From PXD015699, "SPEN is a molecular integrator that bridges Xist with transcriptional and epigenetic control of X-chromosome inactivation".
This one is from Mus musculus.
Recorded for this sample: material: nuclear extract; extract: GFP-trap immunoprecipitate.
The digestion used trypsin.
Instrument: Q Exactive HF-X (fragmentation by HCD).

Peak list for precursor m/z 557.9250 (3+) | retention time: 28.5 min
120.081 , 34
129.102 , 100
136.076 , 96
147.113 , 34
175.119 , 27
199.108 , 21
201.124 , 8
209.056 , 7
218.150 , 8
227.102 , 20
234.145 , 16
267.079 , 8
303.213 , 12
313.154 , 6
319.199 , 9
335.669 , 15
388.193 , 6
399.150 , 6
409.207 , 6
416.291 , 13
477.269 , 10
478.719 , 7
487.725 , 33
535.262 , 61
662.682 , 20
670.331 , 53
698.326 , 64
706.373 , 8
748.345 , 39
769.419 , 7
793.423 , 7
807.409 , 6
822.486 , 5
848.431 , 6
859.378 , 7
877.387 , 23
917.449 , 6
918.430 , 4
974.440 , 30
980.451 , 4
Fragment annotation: 120.08 (F immonium), 129.10 (y1-H2O), 136.08 (Y immonium), 147.11 (y1), 199.11 (int(PE-CO)), 201.12 (y2-NH3), 218.15 (y2), 227.10 (int(PE)), 319.20 (y3), 388.19 (b4), 399.15 (int(PEGD)), 478.72 (y9-H2O++), 487.73 (y9++), 535.26 (b5), 670.33 (a6), 698.33 (b6), 748.35 (y7), 859.38 (y8-H2O), 877.39 (y8), 974.44 (y9)
Top hit: GRSSFYPEGDQETAK (99%)
PTMs: none
Molecular formula: C71H106N20O27
Precursor error: -0.3 ppm
Matched intensity: 77%
Protein: Bcl-2-associated transcription factor 1 (Bclaf1, Q8K019)
Taxon: Mus musculus
Precursor neutral mass: 1670.753 Da
Stretches of unproven order: G1-S4, G9-E12